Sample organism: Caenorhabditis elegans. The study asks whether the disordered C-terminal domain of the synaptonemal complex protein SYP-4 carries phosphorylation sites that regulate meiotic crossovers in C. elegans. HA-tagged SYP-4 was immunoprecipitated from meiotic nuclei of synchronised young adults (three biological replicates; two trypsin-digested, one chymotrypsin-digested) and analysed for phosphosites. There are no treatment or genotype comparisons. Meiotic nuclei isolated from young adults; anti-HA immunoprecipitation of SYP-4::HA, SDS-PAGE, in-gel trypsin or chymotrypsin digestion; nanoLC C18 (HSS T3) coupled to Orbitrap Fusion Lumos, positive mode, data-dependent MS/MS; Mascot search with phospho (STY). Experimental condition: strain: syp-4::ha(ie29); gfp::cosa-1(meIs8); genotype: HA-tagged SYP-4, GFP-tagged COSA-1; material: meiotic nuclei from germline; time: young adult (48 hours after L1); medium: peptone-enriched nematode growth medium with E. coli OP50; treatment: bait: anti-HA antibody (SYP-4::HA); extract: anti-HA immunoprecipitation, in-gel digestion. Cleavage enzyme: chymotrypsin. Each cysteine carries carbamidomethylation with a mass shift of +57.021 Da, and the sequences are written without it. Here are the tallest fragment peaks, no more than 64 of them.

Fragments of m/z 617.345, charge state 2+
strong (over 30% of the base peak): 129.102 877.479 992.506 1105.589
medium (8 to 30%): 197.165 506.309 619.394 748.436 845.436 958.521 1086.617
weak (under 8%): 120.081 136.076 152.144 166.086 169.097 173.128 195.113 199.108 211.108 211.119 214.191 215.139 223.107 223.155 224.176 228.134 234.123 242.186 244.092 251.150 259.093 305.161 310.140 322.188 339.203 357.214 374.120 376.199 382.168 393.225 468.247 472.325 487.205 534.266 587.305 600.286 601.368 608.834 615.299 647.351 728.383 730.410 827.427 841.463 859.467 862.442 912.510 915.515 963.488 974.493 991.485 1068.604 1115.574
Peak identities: 166.086 [y(1) +F]; 322.188 [y(2) +R]; 393.225 [y(3) +A]; 506.309 [y(4) +I]; 619.394 [y(5) +I]; 748.436 [y(6) +E]; 877.479 [y(7) +E]; 992.506 [y(8) +D]; 1105.589 [y(9) +L]; 242.186 [b(2) +KL]; 357.214 [b(3) +D]; 615.299 [b(5) +EE]; 728.383 [b(6) +I]; 841.463 [b(7) +I]; 912.510 [b(8) +A]; 1068.604 [b(9) +R]; 305.161 [y(2)-NH3]; 376.199 [y(3)-NH3]; 859.467 [y(7)-H2O]; 974.493 [y(8)-H2O]; 224.176 [b(2)-H2O]; 339.203 [b(3)-H2O]; 468.247 [b(4)-H2O]; 214.191 [a(2)]; 587.305 [a(5)]; 608.834 [prec-NH3 2+]; 259.093 [int. EE]; 374.120 [int. DEE]; 487.205 [int. LDEE]; 120.081 [immonium F]
Proposed peptide: KLDEEIIARF 99%
Molecular formula: C56H92N14O17
Theoretical neutral mass: 1232.6765 Da
Intensity explained: 68%
Bonds covered: 9 of 9
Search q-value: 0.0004
From protein: Tryptophan--tRNA ligase, cytoplasmic (wars-1, G5EDY2)
Specificity: one end was not made by the enzyme
Residues the ladder does not order: none